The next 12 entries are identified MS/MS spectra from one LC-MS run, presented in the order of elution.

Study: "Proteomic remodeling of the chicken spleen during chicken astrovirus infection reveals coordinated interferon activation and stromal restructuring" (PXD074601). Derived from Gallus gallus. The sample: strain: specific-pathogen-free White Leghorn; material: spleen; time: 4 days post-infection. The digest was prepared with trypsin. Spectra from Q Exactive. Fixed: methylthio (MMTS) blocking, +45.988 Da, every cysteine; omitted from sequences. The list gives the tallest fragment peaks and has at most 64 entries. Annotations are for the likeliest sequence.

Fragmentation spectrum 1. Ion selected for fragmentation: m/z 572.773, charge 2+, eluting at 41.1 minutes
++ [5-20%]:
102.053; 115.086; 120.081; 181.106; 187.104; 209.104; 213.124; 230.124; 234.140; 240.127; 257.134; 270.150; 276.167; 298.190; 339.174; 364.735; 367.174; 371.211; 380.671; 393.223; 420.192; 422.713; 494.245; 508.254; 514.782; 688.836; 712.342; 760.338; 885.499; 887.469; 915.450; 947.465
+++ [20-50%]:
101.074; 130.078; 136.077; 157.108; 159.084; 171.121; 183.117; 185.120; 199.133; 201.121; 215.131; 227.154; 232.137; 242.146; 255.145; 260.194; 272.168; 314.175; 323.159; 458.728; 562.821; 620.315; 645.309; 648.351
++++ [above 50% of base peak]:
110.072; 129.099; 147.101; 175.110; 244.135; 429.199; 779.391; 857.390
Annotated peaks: Imm-H (110.072), Imm-F (120.081), y(1)-H2O (157.108), y(5)^2 (323.159), y(6)^2 (380.671), y(3) (393.223), y(7)-H2O^2 (420.192), y(7)^2 (429.199), y(4) (508.254), y(5) (645.309), y(6) (760.338), y(7) (857.390)
Potential peptides:
1. SSLPDHDAFR | 98%
Calculated monoisotopic mass: 1143.5309 Da
Intensity explained: 23%
Bond coverage: 5 of 9
Precursor neutral mass: 1143.531 Da

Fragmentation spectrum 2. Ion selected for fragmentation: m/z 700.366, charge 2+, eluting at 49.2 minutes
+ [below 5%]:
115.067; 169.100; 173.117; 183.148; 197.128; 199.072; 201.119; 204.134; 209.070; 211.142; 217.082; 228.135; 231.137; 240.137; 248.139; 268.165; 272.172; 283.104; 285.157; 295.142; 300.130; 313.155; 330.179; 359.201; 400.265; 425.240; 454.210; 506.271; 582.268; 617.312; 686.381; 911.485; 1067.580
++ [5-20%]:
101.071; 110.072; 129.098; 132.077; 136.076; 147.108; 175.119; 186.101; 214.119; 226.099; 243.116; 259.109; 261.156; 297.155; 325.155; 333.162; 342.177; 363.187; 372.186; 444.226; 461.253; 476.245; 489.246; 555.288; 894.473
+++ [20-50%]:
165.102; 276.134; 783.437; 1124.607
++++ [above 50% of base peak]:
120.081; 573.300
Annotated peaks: Imm-Q (101.071), Imm-F (120.081), int. PI-CO (183.148), y(2) (204.134), int. PI (211.142), int. GGV (214.119), int. VQ (228.135), a(2) (248.139), b(2)-NH3 (259.109), y(3) (261.156), b(2) (276.134), int. GVQ (285.157), int. QGGV (342.177), y(4)-NH3 (372.186), a(5) (461.253), y(5) (476.245), b(5) (489.246), y(6)-H2O (555.288), y(6) (573.300), b(6) (617.312), y(7) (686.381), y(8) (783.437), y(9)-NH3 (894.473), y(9) (911.485), y(11) (1067.580), y(12) (1124.607)
Potential peptides:
1. FQGGVQPIPSQGGK | 90%
Calculated monoisotopic mass: 1398.7256 Da
Intensity explained: 65%
Bond coverage: 9 of 13
Precursor neutral mass: 1398.717 Da

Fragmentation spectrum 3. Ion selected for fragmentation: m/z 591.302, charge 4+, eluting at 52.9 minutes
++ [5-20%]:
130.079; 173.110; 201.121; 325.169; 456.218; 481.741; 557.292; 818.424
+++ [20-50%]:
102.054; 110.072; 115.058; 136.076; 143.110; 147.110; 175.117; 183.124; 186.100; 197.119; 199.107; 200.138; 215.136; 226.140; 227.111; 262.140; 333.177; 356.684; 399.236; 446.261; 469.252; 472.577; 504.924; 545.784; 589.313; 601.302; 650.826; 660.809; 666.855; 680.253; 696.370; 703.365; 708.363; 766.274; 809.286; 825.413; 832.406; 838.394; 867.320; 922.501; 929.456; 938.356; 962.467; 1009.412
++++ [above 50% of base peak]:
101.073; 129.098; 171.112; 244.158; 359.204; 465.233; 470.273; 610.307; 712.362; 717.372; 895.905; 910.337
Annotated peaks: Imm-E (102.054), Imm-H (110.072), y(1) (147.110), y(2) (262.140), y(3) (333.177), b(3) (399.236), y(4) (446.261), y(8)^2 (465.233), b(4) (470.273), b(8)^2 (481.741), b(9)^2 (545.784), y(5)-NH3 (557.292), b(10)-H2O^2 (601.302), b(10)^2 (610.307), b(11)^2 (666.855), b(6) (696.370), y(6) (703.365), b(12)-H2O^2 (708.363), b(12)^2 (717.372), b(7) (825.413), y(7) (832.406), y(8) (929.456), b(8) (962.467)
Potential peptides:
1. RLEAPEEHKELTPEEQLADK | 99%
Calculated monoisotopic mass: 2361.1812 Da
Intensity explained: 35%
Bond coverage: 15 of 19
Precursor neutral mass: 2361.179 Da
Likely interfering peptide: VAVTEGCDPSR [z=2] - b(2) (171.112), y(1) (175.117), y(3) (359.204), y(6) (680.253), y(7) (809.286), y(8) (910.337), y(9) (1009.412)

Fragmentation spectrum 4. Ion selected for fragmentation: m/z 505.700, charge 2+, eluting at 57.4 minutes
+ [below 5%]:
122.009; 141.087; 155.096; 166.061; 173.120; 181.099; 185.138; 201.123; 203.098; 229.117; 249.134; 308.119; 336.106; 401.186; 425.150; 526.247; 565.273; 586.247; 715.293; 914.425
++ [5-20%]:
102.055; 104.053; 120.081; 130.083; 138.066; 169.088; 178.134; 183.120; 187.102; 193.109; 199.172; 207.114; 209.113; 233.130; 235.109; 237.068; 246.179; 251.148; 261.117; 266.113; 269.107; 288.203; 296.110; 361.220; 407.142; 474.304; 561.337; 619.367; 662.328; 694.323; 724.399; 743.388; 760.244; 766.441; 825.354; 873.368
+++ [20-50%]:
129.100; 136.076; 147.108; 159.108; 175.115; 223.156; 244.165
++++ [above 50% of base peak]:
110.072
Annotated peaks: Imm-E (102.055), Imm-H (110.072), y(1)-H2O (129.100), a(2) (223.156), b(2) (251.148), y(2) (296.110), int. SCV (336.106), y(3)-H2O (407.142), y(3) (425.150), b(5) (586.247), b(6) (715.293), y(6) (760.244)
Potential peptides:
1. HISCVECK | 90%
Calculated monoisotopic mass: 1009.3854 Da
Intensity explained: 33%
Bond coverage: 3 of 7
Precursor neutral mass: 1009.385 Da
Likely interfering peptide: EGPYSISVR [z=2] - y(3) (361.220), y(4) (474.304), y(5) (561.337), y(6) (724.399)

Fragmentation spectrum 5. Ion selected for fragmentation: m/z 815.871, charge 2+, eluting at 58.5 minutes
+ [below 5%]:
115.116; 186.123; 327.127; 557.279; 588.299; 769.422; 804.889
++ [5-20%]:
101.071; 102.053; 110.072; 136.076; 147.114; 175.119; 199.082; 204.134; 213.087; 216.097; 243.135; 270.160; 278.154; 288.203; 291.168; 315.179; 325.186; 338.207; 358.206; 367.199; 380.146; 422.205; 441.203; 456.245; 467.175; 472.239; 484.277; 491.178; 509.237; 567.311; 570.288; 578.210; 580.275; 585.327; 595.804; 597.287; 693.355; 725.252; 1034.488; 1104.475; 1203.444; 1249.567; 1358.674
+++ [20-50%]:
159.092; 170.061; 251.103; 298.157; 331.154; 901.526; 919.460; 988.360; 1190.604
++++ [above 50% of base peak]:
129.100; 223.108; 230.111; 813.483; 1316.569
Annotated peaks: y(1)-H2O (129.100), Imm-Y (136.076), y(1) (147.114), Imm-W (159.092), y(2)-H2O (186.123), y(2) (204.134), b(2)-NH3 (298.157), b(2) (315.179), y(3) (367.199), y(5) (597.287), y(10) (1104.475), y(12) (1316.569)
Potential peptides:
1. WKPDYDSAATEYGK | 90%
Calculated monoisotopic mass: 1629.7311 Da
Intensity explained: 23%
Bond coverage: 6 of 13
Precursor neutral mass: 1629.727 Da

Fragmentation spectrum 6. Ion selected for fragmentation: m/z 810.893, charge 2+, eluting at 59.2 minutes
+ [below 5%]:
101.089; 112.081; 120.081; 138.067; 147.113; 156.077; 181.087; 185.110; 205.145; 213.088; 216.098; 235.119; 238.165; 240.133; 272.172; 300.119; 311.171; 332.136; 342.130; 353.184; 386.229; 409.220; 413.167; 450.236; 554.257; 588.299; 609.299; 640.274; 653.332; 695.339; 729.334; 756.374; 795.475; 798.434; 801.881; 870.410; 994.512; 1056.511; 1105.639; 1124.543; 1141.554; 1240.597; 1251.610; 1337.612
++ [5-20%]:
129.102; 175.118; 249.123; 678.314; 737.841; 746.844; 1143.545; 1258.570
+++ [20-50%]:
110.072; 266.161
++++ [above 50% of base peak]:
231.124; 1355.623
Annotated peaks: Imm-H (110.072), Imm-F (120.081), y(1) (175.118), int. PD (213.088), int. HP (235.119), a(2) (238.165), b(2) (266.161), int. PDS (300.119), y(3) (409.220), y(5) (609.299), y(12)^2 (678.314), y(13)-H2O^2 (737.841), y(13)^2 (746.844), y(6) (756.374), parent-H2O^2 (801.881), y(7) (870.410), y(9) (1056.511), y(10) (1143.545), y(11) (1258.570), y(12)-H2O (1337.612), y(12) (1355.623)
Potential peptides:
1. KHPDSSVNFAEFSR | 99%
Calculated monoisotopic mass: 1619.7692 Da
Intensity explained: 62%
Bond coverage: 10 of 13
Precursor neutral mass: 1619.771 Da

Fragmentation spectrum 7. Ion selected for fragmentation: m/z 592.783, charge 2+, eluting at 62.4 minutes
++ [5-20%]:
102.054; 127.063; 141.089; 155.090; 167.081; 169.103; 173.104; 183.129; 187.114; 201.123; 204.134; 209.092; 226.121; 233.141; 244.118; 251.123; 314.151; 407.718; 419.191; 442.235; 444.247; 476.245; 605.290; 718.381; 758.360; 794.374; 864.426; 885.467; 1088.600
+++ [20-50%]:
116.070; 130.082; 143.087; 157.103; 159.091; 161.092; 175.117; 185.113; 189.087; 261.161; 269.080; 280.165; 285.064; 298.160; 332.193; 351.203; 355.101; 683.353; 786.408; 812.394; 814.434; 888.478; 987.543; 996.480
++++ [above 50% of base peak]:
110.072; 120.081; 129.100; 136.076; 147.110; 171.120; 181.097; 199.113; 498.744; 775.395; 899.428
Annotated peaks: Imm-E (102.054), Imm-F (120.081), a(2) (161.092), b(2) (189.087), y(2) (204.134), y(3) (351.203), y(9)^2 (498.744), y(6) (683.353), y(7) (812.394), y(8) (899.428), y(9) (996.480)
Potential peptides:
1. STPSEGFQFGK | 99%
Calculated monoisotopic mass: 1183.5510 Da
Intensity explained: 23%
Bond coverage: 6 of 10
Precursor neutral mass: 1183.551 Da
Likely interfering peptide: PTVLGLEGSANK [z=2] - y(3) (332.193), y(5) (476.245), y(6) (605.290), y(8) (775.395), y(9) (888.478), y(10) (987.543), y(11) (1088.600)

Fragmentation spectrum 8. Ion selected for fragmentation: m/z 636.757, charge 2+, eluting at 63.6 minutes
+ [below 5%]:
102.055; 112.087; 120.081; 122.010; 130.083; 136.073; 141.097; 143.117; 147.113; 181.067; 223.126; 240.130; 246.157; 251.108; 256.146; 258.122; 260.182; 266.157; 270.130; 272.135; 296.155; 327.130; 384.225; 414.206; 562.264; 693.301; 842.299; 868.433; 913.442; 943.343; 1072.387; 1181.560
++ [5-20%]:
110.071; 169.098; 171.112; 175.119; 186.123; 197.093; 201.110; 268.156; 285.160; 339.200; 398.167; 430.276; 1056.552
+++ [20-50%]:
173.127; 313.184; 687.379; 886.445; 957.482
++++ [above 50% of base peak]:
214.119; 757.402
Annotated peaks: Imm-E (102.055), Imm-H (110.071), Imm-Y (136.073), y(1) (147.113), a(2) (173.127), y(4) (562.264), y(5) (693.301), y(6) (842.299), y(7) (943.343), y(8) (1072.387)
Potential peptides:
1. SLETCMYDHK | 90%
Calculated monoisotopic mass: 1271.4985 Da
Intensity explained: 12%
Bond coverage: 6 of 9
Precursor neutral mass: 1271.499 Da

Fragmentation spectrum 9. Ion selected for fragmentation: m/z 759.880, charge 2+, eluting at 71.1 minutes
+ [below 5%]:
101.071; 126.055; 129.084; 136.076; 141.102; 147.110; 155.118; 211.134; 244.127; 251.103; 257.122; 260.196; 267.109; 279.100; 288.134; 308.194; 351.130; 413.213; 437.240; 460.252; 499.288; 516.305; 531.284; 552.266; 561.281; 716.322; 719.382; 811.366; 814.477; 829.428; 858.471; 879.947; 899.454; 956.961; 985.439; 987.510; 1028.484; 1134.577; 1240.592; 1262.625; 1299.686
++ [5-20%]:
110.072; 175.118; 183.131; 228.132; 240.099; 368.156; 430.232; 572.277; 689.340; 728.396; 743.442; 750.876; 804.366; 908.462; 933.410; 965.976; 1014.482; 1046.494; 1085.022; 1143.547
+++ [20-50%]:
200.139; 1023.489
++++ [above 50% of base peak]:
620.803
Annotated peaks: a(1) (101.071), y(1) (147.110), b(2)-NH3 (240.099), b(2) (257.122), y(2) (260.196), b(3)-NH3 (368.156), y(4)-NH3 (499.288), y(4) (516.305), parent-H2O^2 (750.876), y(7) (858.471), b(8)-H2O (985.439), y(8) (987.510), y(9) (1134.577), y(10) (1262.625)
Potential peptides:
1. QQQFENLDQQLK | 90%
Calculated monoisotopic mass: 1517.7474 Da
Intensity explained: 11%
Bond coverage: 7 of 11
Precursor neutral mass: 1517.745 Da
Likely interfering peptide: YDPPLEDGAMPSAR [z=2] - y(1) (175.118), y(5) (561.281), y(7) (689.340), y(8) (804.366), y(9) (933.410), y(10) (1046.494), y(11) (1143.547), y(12) (1240.592)

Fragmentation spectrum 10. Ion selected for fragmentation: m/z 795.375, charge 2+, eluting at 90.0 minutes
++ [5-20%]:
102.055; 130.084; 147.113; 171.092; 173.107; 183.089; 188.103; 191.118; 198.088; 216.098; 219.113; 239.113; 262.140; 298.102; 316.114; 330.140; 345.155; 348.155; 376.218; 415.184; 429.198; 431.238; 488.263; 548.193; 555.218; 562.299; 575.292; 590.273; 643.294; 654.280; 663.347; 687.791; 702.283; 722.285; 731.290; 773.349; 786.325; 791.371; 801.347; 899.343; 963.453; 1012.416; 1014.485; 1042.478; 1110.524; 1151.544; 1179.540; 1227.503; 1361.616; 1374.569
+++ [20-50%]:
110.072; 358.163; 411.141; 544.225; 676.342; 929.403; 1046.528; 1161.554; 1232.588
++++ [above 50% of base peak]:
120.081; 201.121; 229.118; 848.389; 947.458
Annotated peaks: Imm-E (102.055), Imm-H (110.072), Imm-F (120.081), y(1)-NH3 (130.084), y(1) (147.113), a(2) (201.121), b(2) (229.118), int. EAD-H2O (298.102), int. EAD (316.114), b(3) (358.163), int. EADV (415.184), b(4) (429.198), y(3) (431.238), y(4) (488.263), b(5) (544.225), y(5) (575.292), b(6) (643.294), y(6) (676.342), y(7) (791.371), y(8) (848.389), y(9) (947.458), y(10) (1046.528), y(11) (1161.554), y(12) (1232.588)
Potential peptides:
1. DLEADVVGDTSGHFK | 99%
Calculated monoisotopic mass: 1588.7369 Da
Intensity explained: 62%
Bond coverage: 12 of 14
Precursor neutral mass: 1588.735 Da
Likely interfering peptide: FAEEFGNETWGATK [z=2] - b(2) (219.113), b(3) (348.155), y(4) (376.218), y(5) (562.299), y(6) (663.347), y(9) (963.453), y(10) (1110.524)

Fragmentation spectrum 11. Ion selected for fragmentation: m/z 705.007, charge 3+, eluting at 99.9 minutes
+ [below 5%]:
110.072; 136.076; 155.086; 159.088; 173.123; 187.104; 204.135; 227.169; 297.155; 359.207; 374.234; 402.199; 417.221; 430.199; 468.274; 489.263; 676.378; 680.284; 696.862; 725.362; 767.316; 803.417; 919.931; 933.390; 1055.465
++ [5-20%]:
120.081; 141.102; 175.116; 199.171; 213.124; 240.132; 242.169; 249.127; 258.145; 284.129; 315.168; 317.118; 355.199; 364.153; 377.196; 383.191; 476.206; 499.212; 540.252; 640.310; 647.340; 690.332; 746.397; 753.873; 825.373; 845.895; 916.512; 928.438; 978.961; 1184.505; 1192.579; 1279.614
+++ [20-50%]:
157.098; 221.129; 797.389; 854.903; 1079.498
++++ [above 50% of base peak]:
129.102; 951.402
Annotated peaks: Imm-F (120.081), a(2) (129.102), b(2) (157.098), b(3)-H2O (240.132), b(3) (258.145), int. SGGI (315.168), int. TFD (364.153), y(3) (377.196), y(9)^2 (476.206), y(10)^2 (540.252), y(12)^2 (640.310), y(6) (680.284), y(14)^2 (725.362), y(15)^2 (753.873), y(7) (767.316), y(16)^2 (797.389), y(17)-H2O^2 (845.895), y(17)^2 (854.903), y(18)-NH3^2 (919.931), y(18)^2 (928.438), y(9)-H2O (933.390), y(9) (951.402), y(19)^2 (978.961), y(10) (1079.498), y(11) (1192.579), y(12) (1279.614)
Potential peptides:
1. GVTFDSGGISLKPSSGMDAMR | 99%
Calculated monoisotopic mass: 2111.9980 Da
Intensity explained: 67%
Bond coverage: 13 of 20
Precursor neutral mass: 2111.999 Da

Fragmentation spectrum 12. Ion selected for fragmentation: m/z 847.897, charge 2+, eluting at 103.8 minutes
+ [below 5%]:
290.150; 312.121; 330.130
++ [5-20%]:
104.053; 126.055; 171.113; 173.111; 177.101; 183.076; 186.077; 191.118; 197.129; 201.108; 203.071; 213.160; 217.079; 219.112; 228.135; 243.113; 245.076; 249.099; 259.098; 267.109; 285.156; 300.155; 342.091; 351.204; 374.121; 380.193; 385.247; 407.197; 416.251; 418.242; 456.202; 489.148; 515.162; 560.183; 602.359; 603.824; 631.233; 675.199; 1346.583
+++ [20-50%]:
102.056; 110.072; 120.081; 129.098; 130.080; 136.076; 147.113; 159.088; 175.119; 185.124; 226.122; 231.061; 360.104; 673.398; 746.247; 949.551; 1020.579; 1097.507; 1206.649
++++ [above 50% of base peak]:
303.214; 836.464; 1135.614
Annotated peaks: Imm-E (102.056), Imm-Y (136.076), y(1) (175.119), b(2) (231.061), int. DE (245.076), int. DAI (300.155), y(2) (303.214), int. EEA-H2O (312.121), int. EEA (330.130), b(3)-H2O (342.091), b(3) (360.104), int. DEE (374.121), y(3) (418.242), b(4) (489.148), b(5) (560.183), y(5) (602.359), y(11)^2 (603.824), y(6) (673.398), b(7) (746.247), y(7) (836.464), y(8) (949.551), y(9) (1020.579), y(10) (1135.614), y(11) (1206.649)
Potential peptides:
1. DDEEADAIYAALDKR | 99%
Calculated monoisotopic mass: 1693.7795 Da
Intensity explained: 56%
Bond coverage: 12 of 14
Precursor neutral mass: 1693.779 Da